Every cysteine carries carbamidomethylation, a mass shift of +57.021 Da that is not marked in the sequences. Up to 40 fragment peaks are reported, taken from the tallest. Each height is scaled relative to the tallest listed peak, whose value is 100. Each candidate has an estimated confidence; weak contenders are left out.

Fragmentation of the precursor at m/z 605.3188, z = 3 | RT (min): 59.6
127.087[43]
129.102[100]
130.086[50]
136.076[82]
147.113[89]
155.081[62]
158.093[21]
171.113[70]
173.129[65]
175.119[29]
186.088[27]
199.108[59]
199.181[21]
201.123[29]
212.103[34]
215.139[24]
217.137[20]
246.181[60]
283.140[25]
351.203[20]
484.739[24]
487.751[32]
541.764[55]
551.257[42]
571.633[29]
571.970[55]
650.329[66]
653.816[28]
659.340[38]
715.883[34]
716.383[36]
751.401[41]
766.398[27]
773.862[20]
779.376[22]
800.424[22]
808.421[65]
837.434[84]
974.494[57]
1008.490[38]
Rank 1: TPNALETLHAEEYVVK (very strong)
Mods: none
Calculated monoisotopic mass: 1812.9258 Da
Intensity explained: 74%
Bond coverage: 12 of 15
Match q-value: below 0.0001
Taxon: Nasonia vitripennis
Order not fixed by the main ion series: E6-L8
Peaks accounted for:
y1-H2O	129.102
y1	147.113
y7	837.434
Y immonium	136.076
a2	171.113
y11-H2O++	650.329
y14++	808.421
y3++	173.129
y2	246.181
b2	199.108
y8	974.494
y15+++ 13C	571.970
y1-NH3	130.086
y13++	751.401
y11++	659.340
y12++ 13C	716.383
y12++	715.883
internal-PN	212.103
y8++	487.751
y15+++	571.633
b12++	653.816
internal-NA	186.088
y6	766.398
internal-PNA	283.140
internal-TL	215.139
internal-NA-CO	158.093

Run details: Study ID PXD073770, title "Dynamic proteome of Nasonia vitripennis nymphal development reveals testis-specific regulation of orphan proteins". The sample under study is from Nasonia vitripennis. Protease: trypsin. Instrument for these spectra: Q Exactive HF.